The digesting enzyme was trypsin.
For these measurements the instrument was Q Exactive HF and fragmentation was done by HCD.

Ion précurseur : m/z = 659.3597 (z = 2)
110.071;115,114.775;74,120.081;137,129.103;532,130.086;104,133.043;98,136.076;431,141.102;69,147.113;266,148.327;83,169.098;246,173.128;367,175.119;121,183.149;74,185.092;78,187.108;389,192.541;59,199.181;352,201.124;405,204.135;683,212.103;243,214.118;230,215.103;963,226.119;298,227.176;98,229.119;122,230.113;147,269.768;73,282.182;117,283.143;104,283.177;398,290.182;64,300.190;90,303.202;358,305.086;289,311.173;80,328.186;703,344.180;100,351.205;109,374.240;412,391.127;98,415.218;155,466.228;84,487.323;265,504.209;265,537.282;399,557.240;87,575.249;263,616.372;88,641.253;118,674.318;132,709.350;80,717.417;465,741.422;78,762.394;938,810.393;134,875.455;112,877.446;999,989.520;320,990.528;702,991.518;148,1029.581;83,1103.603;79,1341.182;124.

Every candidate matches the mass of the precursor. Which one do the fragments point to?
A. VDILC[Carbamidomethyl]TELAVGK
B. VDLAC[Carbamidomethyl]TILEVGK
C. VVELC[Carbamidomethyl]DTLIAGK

Result: A, VDILC[Carbamidomethyl]TELAVGK.

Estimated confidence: firm
Peak annotations: 129.103 [y1-H2O]; 130.086 [y1-NH3]; 133.043 [immonium C(cam)]; 147.113 [y1]; 187.108 [a2]; 199.181 [internal IL-CO]; 201.124 [internal DI-CO]; 204.135 [y2]; 215.103 [b2]; 227.176 [internal IL]; 229.119 [internal DI]; 300.190 [a3]; 303.202 [y3]; 328.186 [b3]; 344.180 [internal TEL]; 374.240 [y4]; 391.127 [internal C[Carbamidomethyl]TE]; 415.218 [internal TELA]; 487.323 [y5]; 504.209 [internal LC[Carbamidomethyl]TE]; 616.372 [y6]; 717.417 [y7]; 877.446 [y8]; 990.528 [y9]; 1103.603 [y10]